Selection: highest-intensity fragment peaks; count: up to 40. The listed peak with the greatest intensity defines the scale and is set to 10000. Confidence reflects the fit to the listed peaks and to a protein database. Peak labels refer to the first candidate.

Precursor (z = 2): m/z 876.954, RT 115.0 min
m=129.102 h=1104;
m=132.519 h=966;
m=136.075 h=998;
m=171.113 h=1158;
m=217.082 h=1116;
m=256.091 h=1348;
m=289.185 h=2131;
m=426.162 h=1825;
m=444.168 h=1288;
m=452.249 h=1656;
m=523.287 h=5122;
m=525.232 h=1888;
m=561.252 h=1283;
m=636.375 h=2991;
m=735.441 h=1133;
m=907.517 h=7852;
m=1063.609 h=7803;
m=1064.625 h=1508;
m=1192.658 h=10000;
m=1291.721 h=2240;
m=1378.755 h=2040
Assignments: y3 +AAK = 289.185, y4 +Y = 452.249, y5 +A = 523.287, y6 +I = 636.375, y7 +V = 735.441, y9 +TA = 907.517, y11 +GV = 1063.609, y12 +E = 1192.658, y13 +V = 1291.721, y14 +S = 1378.755, b2 +DT = 217.082, b6 = 561.252, y1-H2O = 129.102, b3-H2O = 256.091, b5-H2O = 444.168, internal AV = 171.113, immonium Y = 136.075
Interpretation: DTGTSVEGVTAVIAYAAK (confidence 99%)
Theoretical neutral mass: 1751.8941 Da; Matched intensity: 89%; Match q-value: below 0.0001; Protein match: Protein kinase domain-containing protein (CHLRE_03g204300v5, A0A2K3DZ53); Residues: 129-146; Taxon: Chlamydomonas reinhardtii

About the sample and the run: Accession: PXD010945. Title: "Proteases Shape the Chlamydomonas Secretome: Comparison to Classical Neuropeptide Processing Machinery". Sample organism: Chlamydomonas reinhardtii. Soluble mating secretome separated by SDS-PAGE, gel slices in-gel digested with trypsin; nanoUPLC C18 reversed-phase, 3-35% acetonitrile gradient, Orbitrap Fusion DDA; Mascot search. The enzyme used for digestion was trypsin. The data come from Orbitrap Fusion.